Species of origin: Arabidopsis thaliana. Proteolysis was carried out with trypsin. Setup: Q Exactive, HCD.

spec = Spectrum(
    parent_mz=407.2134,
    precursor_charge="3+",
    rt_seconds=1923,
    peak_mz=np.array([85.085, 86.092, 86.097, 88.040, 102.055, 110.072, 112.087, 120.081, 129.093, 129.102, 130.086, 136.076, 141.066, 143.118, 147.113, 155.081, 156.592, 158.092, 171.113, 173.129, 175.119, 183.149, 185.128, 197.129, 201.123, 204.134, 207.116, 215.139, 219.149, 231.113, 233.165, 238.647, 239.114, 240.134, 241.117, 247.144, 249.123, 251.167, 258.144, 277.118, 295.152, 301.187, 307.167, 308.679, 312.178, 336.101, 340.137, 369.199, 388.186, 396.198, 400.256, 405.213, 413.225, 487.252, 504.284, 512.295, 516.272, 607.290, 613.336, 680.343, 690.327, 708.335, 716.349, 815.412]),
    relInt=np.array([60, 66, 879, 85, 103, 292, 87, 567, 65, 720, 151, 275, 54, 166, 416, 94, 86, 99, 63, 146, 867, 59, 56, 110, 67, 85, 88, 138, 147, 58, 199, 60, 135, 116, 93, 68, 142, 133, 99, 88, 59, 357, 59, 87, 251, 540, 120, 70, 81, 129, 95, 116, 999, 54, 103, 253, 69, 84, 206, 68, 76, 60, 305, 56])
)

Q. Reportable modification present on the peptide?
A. No modifications to list.

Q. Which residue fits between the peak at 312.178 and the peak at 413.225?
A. Here the gap is 101.047, a match for threonine (T) with its residue mass of 101.048.

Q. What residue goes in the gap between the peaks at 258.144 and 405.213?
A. The gap comes to 147.069. The residue that fits is phenylalanine (F), residue mass 147.068.

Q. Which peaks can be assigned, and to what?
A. 175.119 is y1; 312.178 is y2; 156.592 is y2^2+; 413.225 is y3; 207.116 is y3^2+; 512.295 is y4; 613.336 is y5; 716.349 is y6; 815.412 is y7; 258.144 is b2; 405.213 is b3; 504.284 is b4; 607.290 is b5; 708.335 is b6; 158.092 is y1-17; 295.152 is y2-17; 396.198 is y3-17; 240.134 is b2-18; 241.117 is b2-17; 388.186 is b3-17; 487.252 is b4-17; 690.327 is b6-18; 680.343 is a6; 173.129 is internal-TV-28; 201.123 is internal-TV; 219.149 is internal-FV-28; 239.114 is internal-TH; 247.144 is internal-FV; 249.123 is internal-EF-28; 277.118 is internal-EF; 102.055 is imm(E); 110.072 is imm(H); 112.087 is imm(R-17); 120.081 is imm(F)

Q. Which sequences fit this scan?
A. KEFVCTVTHR
Match probability: 0.99

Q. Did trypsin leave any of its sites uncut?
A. 1, on the C-terminal side of K1.

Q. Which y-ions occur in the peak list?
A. y1, y2, y3, y4, y5, y6 and y7.